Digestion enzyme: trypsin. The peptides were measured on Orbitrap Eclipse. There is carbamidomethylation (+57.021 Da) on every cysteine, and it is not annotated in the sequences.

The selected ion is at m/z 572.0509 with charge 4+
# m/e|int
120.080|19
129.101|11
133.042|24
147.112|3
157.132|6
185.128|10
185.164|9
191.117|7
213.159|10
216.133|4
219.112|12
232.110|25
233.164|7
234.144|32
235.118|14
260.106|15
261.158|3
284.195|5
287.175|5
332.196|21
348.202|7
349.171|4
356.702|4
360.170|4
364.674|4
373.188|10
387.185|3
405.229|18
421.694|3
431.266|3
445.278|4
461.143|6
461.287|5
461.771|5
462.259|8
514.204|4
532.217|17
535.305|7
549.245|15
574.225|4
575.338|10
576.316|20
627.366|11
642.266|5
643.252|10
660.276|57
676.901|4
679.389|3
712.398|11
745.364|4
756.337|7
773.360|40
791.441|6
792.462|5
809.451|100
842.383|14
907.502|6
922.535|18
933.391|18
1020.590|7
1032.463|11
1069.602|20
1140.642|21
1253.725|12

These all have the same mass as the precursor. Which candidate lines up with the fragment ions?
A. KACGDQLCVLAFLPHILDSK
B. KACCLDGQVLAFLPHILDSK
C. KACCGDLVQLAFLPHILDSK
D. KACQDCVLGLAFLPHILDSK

A
b and y ions matched: 24 for A, 20 for B, 18 for C and 18 for D.

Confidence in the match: 99%
Fragment assignments: [(120.080, "imm. F"), (129.101, "y1-H2O"), (133.042, "imm. C(cam)"), (147.112, "y1"), (157.132, "internal LA-CO"), (185.128, "internal LA"), (185.164, "internal VL-CO"), (191.117, "internal AF-CO"), (213.159, "internal VL"), (216.133, "y2-H2O"), (219.112, "internal AF"), (232.110, "internal CV-CO"), (233.164, "internal FL-CO"), (234.144, "y2"), (235.118, "internal PH"), (260.106, "internal CV"), (261.158, "internal FL"), (284.195, "internal VLA"), (332.196, "internal LAF"), (348.202, "internal LPH"), (349.171, "y3"), (356.702, "y6^2"), (360.170, "b3"), (373.188, "internal LCV"), (387.185, "b7^2"), (405.229, "y7^2"), (431.266, "internal VLAF"), (445.278, "internal LAFL"), (461.143, "internal CGDQ"), (461.287, "internal LPHI"), (461.771, "y8^2"), (462.259, "y4"), (514.204, "b5-H2O"), (532.217, "b5"), (535.305, "y9^2"), (575.338, "y5"), (576.316, "internal PHILD"), (627.366, "y11^2"), (642.266, "b6-H2O"), (643.252, "b6-NH3"), (660.276, "b6"), (676.901, "y12^2"), (712.398, "y6"), (745.364, "a7"), (756.337, "b7-NH3"), (773.360, "b7"), (791.441, "y7-H2O"), (809.451, "y7"), (922.535, "y8"), (933.391, "b8"), (1032.463, "b9"), (1069.602, "y9"), (1140.642, "y10"), (1253.725, "y11")]